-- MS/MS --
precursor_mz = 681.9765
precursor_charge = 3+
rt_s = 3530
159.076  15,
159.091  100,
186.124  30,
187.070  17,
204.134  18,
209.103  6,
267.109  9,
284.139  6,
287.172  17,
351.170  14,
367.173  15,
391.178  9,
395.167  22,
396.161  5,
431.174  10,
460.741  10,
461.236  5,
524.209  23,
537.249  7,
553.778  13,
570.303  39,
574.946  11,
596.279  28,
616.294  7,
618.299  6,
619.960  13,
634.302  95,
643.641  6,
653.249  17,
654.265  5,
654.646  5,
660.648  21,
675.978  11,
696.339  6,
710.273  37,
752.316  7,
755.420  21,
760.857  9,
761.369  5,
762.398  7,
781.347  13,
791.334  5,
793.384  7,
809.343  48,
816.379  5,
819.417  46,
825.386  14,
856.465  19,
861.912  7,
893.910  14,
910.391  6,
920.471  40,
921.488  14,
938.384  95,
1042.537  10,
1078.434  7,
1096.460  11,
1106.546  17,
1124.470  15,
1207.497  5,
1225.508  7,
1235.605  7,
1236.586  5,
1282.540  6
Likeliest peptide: DAAHEEGVEWTGKPWM[+15.9949]GK
Estimated probability: 0.98
Modifications: oxidation on M16
Formula: C90H130N24O29S
Calculated monoisotopic mass: 2042.9156 Da
Cleavages seen: 16 of 17
Source protein: Secretory-abundant heat soluble protein 2 (SAHS2, J7MAN2)
Position in protein: 22-39
Protein's organism: Ramazzottius varieornatus
Measured neutral mass: 2042.908 Da
Residues the ladder does not order: G17-K18
Assignments:
159.091  imm W
938.384  b9+
634.302  y5+
809.343  b8+
819.417  y7+
920.471  y8+
570.303  y5-CH4SO+
710.273  b7+
186.124  y2-H2O+
596.279  y15+++
524.209  b5+
395.167  b4+
660.648  precursor-CH4SO+++
755.420  y7-CH4SO+
856.465  y8-CH4SO+
204.134  y2+
187.070  b2+
1106.546  y9+
653.249  b6+
287.172  y3-CH4SO+
159.076  a2+
367.173  a4+
1124.470  b10+
825.386  y14++
351.170  y3+
893.910  y15++
553.778  y9++
619.960  y16+++
781.347  a8+
675.978  precursor-H2O+++
460.741  y8++
431.174  PWM[+15.9949] internal
267.109  HE internal
760.857  y13++
762.398  y6+
1225.508  b11+
537.249  y4+
861.912  y15-CH4SO++
793.384  y14-CH4SO++
1235.605  y10+
618.299  y10++
910.391  a9+
209.103  AH internal
284.139  PW internal
643.641  y17+++
696.339  y12++
1282.540  b12+
816.379  y14-H2O++
791.334  b8-H2O+
1207.497  b11-H2O+

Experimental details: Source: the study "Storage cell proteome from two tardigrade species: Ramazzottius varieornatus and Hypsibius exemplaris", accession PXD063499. The study's record names Ramazzottius varieornatus and Hypsibius exemplaris. Experimental condition: material: storage cells; treatment: starved 48 h. Protein cleavage by trypsin. The measurements used Orbitrap Exploris 480 as the mass spectrometer and HCD for fragmentation.